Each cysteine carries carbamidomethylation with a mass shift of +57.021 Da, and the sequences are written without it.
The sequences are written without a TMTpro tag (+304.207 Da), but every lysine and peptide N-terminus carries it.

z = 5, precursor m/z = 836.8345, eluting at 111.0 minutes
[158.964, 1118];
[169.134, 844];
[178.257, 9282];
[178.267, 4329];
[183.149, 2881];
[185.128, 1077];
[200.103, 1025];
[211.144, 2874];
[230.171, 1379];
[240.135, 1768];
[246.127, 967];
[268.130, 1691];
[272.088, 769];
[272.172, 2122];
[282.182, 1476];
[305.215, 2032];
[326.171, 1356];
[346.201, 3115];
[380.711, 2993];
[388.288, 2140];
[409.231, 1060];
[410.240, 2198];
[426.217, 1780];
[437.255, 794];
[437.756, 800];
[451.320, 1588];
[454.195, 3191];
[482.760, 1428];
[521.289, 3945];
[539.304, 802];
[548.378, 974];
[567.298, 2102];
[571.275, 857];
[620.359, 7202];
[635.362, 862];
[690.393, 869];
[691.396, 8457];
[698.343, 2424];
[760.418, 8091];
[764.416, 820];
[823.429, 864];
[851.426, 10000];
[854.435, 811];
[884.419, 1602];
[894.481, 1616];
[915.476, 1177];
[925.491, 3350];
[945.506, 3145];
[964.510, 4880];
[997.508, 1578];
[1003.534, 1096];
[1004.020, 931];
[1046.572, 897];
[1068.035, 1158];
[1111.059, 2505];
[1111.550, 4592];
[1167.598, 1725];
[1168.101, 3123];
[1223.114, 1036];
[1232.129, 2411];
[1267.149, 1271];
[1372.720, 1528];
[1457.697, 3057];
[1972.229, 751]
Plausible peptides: {"SEVACLLASSDPLAQISEDKPYAELWMGTHPR": "99%"}
Monoisotopic mass: 4179.1266 Da; Share of listed intensity explained: 46%; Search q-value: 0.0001; Species: Mus musculus; Observed mass: 4179.136 Da; Residues the ladder does not order: S1-E2, L7-L13, A14-Q15, S17-D19, P21-E24, G28-T29, P31-R32
Fragment ions:
272.172: y2
409.231: y3
567.298: y5
698.343: y6
884.419: y7
997.508: y8
1457.697: y12
945.506: y13++
1111.059: y16++
1167.598: y17++
1267.149: y19++
521.289: b2
620.359: b3
691.396: b4
851.426: b5
964.510: b6
1223.114: y18-NH3++
823.429: a5
282.182: internal PLA
326.171: internal DPL
410.240: internal PLAQ
764.416: internal SEDK
305.215: intact tag
1168.101: y17++ M+1

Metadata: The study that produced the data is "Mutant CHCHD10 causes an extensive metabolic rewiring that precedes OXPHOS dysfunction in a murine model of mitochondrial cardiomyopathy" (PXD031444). The sample originates from Mus musculus. Protein digestion was performed with trypsin. Spectra were recorded on Orbitrap Fusion Lumos using HCD fragmentation.